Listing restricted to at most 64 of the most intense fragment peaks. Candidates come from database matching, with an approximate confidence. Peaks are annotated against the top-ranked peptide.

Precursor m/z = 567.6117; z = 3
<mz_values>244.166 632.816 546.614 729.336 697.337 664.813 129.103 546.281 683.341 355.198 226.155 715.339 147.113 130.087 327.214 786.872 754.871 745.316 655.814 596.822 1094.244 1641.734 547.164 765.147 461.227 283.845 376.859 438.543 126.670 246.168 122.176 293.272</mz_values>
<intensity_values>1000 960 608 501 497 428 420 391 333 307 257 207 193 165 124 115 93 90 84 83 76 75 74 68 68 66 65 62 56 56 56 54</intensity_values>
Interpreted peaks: [(147.113, "y1"), (244.166, "y2"), (745.316, "y6"), (327.214, "b3"), (664.813, "b11^2+"), (729.336, "b12^2+"), (129.103, "y1-18"), (130.087, "y1-17"), (226.155, "y2-18"), (355.198, "y3-18"), (655.814, "b11-18^2+"), (546.281, "precursor-64^3+"), (546.614, "precursor-64^3+ M+1")]
Candidate peptides:
* VARPM(+15.99)QTRPC(+57.02)DEPK	good, 90%
PTMs: oxidation on M5 and carbamidomethylation on C10; Formula: C69H117N23O23S2; Explained intensity: 60%; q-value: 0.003; Protein match: Flavin-containing monooxygenase (LOC115591440, A0A671V279); Position in protein: 495-508; Measured neutral mass: 1699.813 Da

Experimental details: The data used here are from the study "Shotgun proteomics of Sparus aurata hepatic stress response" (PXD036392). Material from Sparus aurata was analysed. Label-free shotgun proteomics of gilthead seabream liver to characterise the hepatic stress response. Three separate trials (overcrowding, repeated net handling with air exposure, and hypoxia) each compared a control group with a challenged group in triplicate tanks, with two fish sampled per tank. Experimental condition: material: liver; trial: net handling; time: 45 days. The protease used was trypsin. Mass spectrometer used: Q Exactive.